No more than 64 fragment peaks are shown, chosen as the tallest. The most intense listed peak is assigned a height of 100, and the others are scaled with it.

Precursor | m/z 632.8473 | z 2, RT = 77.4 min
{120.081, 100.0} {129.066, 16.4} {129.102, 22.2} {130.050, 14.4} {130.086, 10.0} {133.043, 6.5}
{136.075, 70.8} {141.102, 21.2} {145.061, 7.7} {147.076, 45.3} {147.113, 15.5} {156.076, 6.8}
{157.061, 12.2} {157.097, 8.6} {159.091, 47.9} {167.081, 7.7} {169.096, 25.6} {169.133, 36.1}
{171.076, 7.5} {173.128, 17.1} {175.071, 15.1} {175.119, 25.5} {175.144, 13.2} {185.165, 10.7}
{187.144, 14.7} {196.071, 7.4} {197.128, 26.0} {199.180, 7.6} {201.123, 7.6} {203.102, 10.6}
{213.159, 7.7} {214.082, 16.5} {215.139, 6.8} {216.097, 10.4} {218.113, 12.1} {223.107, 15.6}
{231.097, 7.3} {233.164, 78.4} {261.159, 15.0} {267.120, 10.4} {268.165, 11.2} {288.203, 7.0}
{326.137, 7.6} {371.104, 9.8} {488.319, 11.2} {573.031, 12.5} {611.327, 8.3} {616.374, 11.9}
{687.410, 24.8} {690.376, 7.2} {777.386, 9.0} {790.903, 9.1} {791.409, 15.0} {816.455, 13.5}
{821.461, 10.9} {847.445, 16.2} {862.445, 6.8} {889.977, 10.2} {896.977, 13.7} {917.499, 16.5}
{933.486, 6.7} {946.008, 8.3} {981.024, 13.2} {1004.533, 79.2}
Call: FLSTEAQSLLR - near certain
Calculated monoisotopic mass: 1263.6823 Da
Error: -1.8 ppm
Share of listed intensity explained: 34%
From protein: Ribosomal protein S6 kinase alpha-1 (RPS6KA1, Q15418)
Location: 284-294
Observed mass: 1263.680 Da
Fragment ions:
120.08  imm(F)
175.12  y1
233.16  a2
261.16  b2
288.20  y2
488.32  y4
616.37  y5
687.41  y6
777.39  b7
816.46  y7
917.50  y8
1004.53  y9

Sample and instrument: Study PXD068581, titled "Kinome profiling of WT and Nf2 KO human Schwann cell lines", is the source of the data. The sample material stems from Homo sapiens. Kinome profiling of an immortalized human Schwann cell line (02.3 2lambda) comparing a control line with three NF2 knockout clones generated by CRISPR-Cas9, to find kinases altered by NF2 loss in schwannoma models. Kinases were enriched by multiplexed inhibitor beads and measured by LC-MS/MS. Recorded for this sample: strain: hTERT ipn02.3 2lambda Schwann cell line; material: cultured Schwann cells; genotype: NF2 knockout; clone: NF2 knockout clone 3; medium: DMEM with 10% fetal bovine serum; extract: multiplexed kinase inhibitor bead (MIB) enrichment. The peptides result from digestion with trypsin. Precursors were fragmented using HCD; instrument: Q Exactive HF.